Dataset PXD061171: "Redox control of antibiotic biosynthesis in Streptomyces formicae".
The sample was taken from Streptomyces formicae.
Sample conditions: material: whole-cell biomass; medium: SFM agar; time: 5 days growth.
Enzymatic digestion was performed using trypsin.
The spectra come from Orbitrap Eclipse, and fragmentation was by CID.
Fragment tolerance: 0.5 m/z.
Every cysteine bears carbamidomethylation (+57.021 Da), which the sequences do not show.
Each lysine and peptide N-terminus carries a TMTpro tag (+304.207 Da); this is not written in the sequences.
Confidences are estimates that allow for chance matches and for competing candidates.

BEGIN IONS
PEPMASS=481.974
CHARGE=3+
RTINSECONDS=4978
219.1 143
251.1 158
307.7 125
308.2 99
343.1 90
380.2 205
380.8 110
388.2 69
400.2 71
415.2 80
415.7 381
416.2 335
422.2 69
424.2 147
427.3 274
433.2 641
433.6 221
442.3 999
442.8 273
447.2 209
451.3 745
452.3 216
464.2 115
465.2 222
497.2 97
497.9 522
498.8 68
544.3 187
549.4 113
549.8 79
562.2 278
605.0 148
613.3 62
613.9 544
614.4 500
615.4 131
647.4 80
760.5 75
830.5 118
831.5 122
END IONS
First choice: DLLLAYK (probable)
PTMs: only the fixed ones
Cleavages seen: 4 of 6
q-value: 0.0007
Taxon: Streptomyces formicae
Residues whose order the peaks leave open: D1-L3
Explained peaks:
ion	m/z
y2^2+	307.7
y3^2+	343.1
b4^2+	380.2
y4^2+	400.2
b5^2+	415.7
y1-H2O	433.2
y1	451.3
y1 isotope	452.3
b6^2+	497.2
y2	614.4
y2 isotope	615.4
b5	830.5